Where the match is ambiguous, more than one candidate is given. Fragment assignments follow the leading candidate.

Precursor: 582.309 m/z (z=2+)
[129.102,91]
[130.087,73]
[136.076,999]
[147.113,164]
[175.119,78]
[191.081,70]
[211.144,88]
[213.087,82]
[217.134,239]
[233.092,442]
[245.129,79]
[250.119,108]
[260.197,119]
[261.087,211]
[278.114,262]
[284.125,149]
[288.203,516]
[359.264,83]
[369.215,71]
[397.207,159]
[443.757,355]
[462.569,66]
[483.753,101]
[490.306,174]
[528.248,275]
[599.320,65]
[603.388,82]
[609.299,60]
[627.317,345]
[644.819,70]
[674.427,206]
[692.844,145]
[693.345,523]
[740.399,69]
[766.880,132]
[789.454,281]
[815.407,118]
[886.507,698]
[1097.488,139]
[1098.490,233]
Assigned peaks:
147.113 → y1
260.197 → y2
359.264 → y3
490.306 → y4
603.388 → y5
674.427 → y6
789.454 → y7
886.507 → y8
443.757 → y8^2
278.114 → b2
129.102 → y1-H2O
130.087 → y1-NH3
261.087 → b2-NH3
250.119 → a2
213.087 → internal-PD
284.125 → internal-PDA
397.207 → internal-PDAI
528.248 → internal-PDAIM
627.317 → internal-PDAIMV
136.076 → immonium Y
Match: YNPDAIMVIK, probability 99%
Modified residues: none
Molecular formula: C53H86N12O15S
Share of listed intensity explained: 60%
Cleavages seen: 8 of 9
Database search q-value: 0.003
Protein match: UDP-glucose 6-dehydrogenase (cps2K, Q9ZIH8)
Precursor neutral mass: 1162.603 Da

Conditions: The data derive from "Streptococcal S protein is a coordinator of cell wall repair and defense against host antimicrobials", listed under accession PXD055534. The analysed material came from Streptococcus pneumoniae D39. Conditions of this sample: strain: D39; material: cell lysate; medium: C+Y medium; time: exponential phase (OD600 0.2); extract: GFP-Trap pull-down. The proteins were cleaved with trypsin. The instrument in this experiment was Orbitrap Exploris 480.